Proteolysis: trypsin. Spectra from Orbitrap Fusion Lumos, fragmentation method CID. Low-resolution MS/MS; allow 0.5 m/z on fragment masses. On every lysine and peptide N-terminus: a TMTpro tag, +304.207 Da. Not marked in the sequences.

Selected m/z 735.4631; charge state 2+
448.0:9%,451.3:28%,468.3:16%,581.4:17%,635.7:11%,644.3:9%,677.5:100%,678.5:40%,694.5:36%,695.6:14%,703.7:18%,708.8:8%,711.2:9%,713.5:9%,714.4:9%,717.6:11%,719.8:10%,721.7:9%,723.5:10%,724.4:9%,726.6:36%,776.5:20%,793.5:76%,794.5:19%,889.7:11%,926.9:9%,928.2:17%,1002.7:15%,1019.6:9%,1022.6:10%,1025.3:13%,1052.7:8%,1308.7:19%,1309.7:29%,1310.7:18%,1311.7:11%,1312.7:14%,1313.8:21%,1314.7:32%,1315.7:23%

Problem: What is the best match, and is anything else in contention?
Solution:
1) YLLVPEK (prob. 0.99)

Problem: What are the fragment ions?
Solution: 451.3 -> y1, 677.5 -> y3, 776.5 -> y4, 889.7 -> y5, 1002.7 -> y6, 468.3 -> b1, 581.4 -> b2, 694.5 -> b3, 793.5 -> b4, 1019.6 -> b6, 726.6 -> parent-H2O^2+, 678.5 -> y3 isotope, 695.6 -> b3 isotope, 794.5 -> b4 isotope

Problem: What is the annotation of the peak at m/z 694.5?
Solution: The ion b3 accounts for m/z 694.5: the first 3 residues (YLL), charge 1+.

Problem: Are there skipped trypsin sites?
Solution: Zero.

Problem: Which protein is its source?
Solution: Probable ATP-dependent RNA helicase DDX49 (DDX49, Q9Y6V7), residues 223 to 229.